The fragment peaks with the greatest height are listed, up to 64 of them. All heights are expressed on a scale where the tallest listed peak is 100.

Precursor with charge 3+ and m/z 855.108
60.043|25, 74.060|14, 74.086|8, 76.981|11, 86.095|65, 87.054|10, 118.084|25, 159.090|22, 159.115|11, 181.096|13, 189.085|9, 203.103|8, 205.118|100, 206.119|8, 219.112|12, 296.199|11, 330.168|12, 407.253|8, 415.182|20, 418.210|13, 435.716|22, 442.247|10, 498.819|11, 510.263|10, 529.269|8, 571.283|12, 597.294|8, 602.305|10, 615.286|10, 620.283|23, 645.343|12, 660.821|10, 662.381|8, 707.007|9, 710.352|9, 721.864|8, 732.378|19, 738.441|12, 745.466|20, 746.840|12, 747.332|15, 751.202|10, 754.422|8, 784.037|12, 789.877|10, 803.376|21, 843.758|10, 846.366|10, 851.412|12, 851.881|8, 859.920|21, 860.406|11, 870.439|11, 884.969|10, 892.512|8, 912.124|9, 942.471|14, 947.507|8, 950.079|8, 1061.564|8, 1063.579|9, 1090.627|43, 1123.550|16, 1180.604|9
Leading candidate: IRDGEWLYADTDGILISPTELSV
Confidence: 0.99
Chemical formula: C115H179N27O39
Calculated monoisotopic mass: 2562.2853 Da
Matched intensity: 44%
Order taken from the database: I1-G4, W6-L7, Y8-T11, D12-G13, P18-E20
Fragment ions:
60.043|25 [?], 74.060|14 [immonium T], 74.086|8 [?], 76.981|11 [?], 86.095|65 [immonium L/I], 87.054|10 [?], 118.084|25 [y1], 159.090|22 [immonium W], 159.115|11 [?], 181.096|13 [?], 189.085|9 [?], 203.103|8 [?], 205.118|100 [y2], 206.119|8 [y2 iso1], 219.112|12 [?], 296.199|11 [?], 330.168|12 [internal-ELS], 407.253|8 [?], 415.182|20 [internal-SPTE], 418.210|13 [?], 435.716|22 [?], 442.247|10 [b4], 498.819|11 [?], 510.263|10 [?], 529.269|8 [?], 571.283|12 [b5], 597.294|8 [?], 602.305|10 [?], 615.286|10 [?], 620.283|23 [?], 645.343|12 [y6], 660.821|10 [b11++], 662.381|8 [?], 707.007|9 [?], 710.352|9 [?], 721.864|8 [?], 732.378|19 [y7], 738.441|12 [?], 745.466|20 [?], 746.840|12 [b13++], 747.332|15 [?], 751.202|10 [?], 754.422|8 [?], 784.037|12 [?], 789.877|10 [?], 803.376|21 [b14++], 843.758|10 [?], 846.366|10 [?], 851.412|12 [b15-NH3++], 851.881|8 [?], 859.920|21 [b15++], 860.406|11 [?], 870.439|11 [b7], 884.969|10 [?], 892.512|8 [?], 912.124|9 [?], 942.471|14 [?], 947.507|8 [?], 950.079|8 [?], 1061.564|8 [?], 1063.579|9 [?], 1090.627|43 [?], 1123.550|16 [b20++], 1180.604|9 [?]

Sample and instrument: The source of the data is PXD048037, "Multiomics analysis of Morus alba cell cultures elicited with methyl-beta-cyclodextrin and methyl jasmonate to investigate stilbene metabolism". Sample from Morus alba. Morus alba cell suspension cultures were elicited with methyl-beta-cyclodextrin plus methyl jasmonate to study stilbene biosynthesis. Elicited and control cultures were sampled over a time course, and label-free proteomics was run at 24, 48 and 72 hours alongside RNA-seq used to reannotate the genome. Experimental condition: material: suspension culture cells; extract: total protein, phenol extraction, tryptic digest; time: 72 h. The protease used was trypsin. Peptides were fragmented with CID and the spectra were recorded on 6550 iFunnel Q-TOF LC/MS.